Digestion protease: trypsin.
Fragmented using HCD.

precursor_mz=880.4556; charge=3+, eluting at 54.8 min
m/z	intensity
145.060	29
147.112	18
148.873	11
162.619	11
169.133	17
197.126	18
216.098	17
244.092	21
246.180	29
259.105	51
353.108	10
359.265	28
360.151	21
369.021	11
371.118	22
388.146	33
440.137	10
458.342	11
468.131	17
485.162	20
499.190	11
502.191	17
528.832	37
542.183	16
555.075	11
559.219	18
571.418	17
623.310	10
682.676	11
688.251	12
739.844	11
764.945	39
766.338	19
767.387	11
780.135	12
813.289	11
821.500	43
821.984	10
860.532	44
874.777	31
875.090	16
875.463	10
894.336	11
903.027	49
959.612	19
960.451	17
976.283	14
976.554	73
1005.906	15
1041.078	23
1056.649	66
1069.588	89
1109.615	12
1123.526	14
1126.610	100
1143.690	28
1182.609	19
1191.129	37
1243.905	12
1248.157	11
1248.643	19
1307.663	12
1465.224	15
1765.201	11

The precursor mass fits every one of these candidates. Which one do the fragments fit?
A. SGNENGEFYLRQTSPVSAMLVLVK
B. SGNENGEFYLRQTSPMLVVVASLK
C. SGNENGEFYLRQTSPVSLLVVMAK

Which one? A, SGNENGEFYLRQTSPVSAMLVLVK.

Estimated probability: 0.99
Fragment ions:
| m/z | ion |
|---|---|
| 147.112 | y1+ |
| 246.180 | y2+ |
| 359.265 | y3+ |
| 458.342 | y4+ |
| 571.418 | y5+ |
| 860.532 | y8+ |
| 959.612 | y9+ |
| 1056.649 | y10+ |
| 528.832 | y10++ |
| 1143.690 | y11+ |
| 764.945 | y14++ |
| 821.500 | y15++ |
| 903.027 | y16++ |
| 976.554 | y17++ |
| 1041.078 | y18++ |
| 1069.588 | y19++ |
| 1126.610 | y20++ |
| 1191.129 | y21++ |
| 1248.157 | y22++ |
| 145.060 | b2+ |
| 259.105 | b3+ |
| 388.146 | b4+ |
| 502.191 | b5+ |
| 559.219 | b6+ |
| 688.251 | b7+ |
| 1182.609 | y21-NH3++ |
| 371.118 | b4-NH3+ |
| 485.162 | b5-NH3+ |
| 542.183 | b6-NH3+ |
| 739.844 | b13-H2O++ |
| 960.451 | b18-H2O++ |
| 360.151 | a4+ |
| 874.777 | precursor-NH3+++ |
| 169.133 | int. PV-CO |
| 197.126 | int. PV |
| 216.098 | int. NE-CO |
| 244.092 | int. NE |